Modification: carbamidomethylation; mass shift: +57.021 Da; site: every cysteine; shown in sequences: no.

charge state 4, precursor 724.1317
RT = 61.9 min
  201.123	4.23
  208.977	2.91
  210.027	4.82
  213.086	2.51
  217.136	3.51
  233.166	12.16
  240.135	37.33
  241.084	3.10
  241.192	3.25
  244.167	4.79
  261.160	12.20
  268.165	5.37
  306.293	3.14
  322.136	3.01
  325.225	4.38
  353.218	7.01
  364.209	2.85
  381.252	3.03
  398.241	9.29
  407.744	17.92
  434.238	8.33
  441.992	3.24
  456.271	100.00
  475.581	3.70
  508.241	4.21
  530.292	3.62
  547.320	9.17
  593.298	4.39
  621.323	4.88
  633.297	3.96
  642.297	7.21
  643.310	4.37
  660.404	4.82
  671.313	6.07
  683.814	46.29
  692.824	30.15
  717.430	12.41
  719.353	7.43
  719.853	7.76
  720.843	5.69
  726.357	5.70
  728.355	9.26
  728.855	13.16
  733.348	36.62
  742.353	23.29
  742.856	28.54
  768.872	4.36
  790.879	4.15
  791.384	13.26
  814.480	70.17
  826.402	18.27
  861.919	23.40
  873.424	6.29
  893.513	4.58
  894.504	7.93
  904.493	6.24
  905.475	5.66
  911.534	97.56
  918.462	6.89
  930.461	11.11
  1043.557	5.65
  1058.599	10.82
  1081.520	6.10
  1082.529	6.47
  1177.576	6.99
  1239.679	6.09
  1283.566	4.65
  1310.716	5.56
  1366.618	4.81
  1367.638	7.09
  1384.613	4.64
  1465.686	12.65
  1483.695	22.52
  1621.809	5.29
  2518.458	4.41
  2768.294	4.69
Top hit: FLNDHVFHASDTVPAALFPPGLLSTAR (firm)
Modifications: none
Precursor error: +1.9 ppm
Explained intensity: 78%
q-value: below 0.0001
Taxon: Gibberella zeae
Order not fixed by the main ion series: F1-L2, N3-V6, H8-A9, S10-D11, S24-R27
Labelled peaks:
* 434.238 = y4
* 547.320 = y5
* 660.404 = y6
* 717.430 = y7
* 814.480 = y8
* 407.744 = y8++
* 911.534 = y9
* 456.271 = y9++
* 1058.599 = y10
* 261.160 = b2
* 726.357 = b6
* 873.424 = b7
* 1081.520 = b9
* 1283.566 = b11
* 642.297 = b11++
* 1384.613 = b12
* 692.824 = b12++
* 1483.695 = b13
* 742.353 = b13++
* 790.879 = b14++
* 826.402 = b15++
* 861.919 = b16++
* 918.462 = b17++
* 530.292 = y5-NH3
* 893.513 = y9-H2O
* 894.504 = y9-NH3
* 633.297 = b11-H2O++
* 1366.618 = b12-H2O
* 683.814 = b12-H2O++
* 1465.686 = b13-H2O
* 733.348 = b13-H2O++
* 233.166 = a2
* 201.123 = int TV
* 240.135 = int PAA
* 268.165 = int VPA
* 353.218 = int PAAL
* 381.252 = int PGLL
* 742.856 = b13++ 13C
* 1082.529 = b9 13C

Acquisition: Sample species: Fusarium graminearum. Sample conditions: extract: stress granule-enriched fraction. Digestion was done with trypsin. The spectra were recorded on Q Exactive.